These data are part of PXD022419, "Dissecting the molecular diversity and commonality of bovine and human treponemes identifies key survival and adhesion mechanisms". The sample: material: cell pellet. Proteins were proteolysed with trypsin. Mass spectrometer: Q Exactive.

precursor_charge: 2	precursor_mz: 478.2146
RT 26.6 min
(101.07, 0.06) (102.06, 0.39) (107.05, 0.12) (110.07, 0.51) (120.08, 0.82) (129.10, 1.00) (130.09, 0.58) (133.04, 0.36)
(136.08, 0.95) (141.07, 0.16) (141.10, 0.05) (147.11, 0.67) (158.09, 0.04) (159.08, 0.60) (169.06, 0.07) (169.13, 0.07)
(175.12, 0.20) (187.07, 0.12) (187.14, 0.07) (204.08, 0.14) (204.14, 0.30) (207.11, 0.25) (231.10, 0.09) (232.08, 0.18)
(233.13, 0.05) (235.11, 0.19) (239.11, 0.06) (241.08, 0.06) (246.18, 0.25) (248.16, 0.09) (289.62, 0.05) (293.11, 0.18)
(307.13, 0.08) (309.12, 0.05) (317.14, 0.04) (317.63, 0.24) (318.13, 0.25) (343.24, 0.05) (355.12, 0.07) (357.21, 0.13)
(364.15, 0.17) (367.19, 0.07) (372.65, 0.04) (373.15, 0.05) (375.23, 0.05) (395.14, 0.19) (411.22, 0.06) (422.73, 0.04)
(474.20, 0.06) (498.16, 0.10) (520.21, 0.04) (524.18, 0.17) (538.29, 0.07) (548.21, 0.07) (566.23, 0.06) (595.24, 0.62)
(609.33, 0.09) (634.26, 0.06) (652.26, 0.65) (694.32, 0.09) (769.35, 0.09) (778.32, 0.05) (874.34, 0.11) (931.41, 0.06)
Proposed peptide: DAC(cam)AYEVK (0.99)
PTMs: carbamidomethylation on C3
Theoretical neutral mass: 954.4117 Da
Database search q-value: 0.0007
From protein: Aspartyl/glutamyl-tRNA(Asn/Gln) amidotransferase subunit B (gatB, A0A0B7GYJ2)
Location: 237-244
Stretches of unproven order: D1-A2
Ions assigned: y1-H2O (129.10), imm Y (136.08), y1 (147.11), a2 (159.08), y1-NH3 (130.09), imm E (102.06), imm C(cam) (133.04), y2 (246.18), int. C(cam)AY (395.14), int. AYE (364.15), int. C(cam)AYE (524.18), y3-H2O (357.21), b2 (187.07), y5 (609.33), y6 (769.35), b2-H2O (169.06), y4 (538.29), y3 (375.23)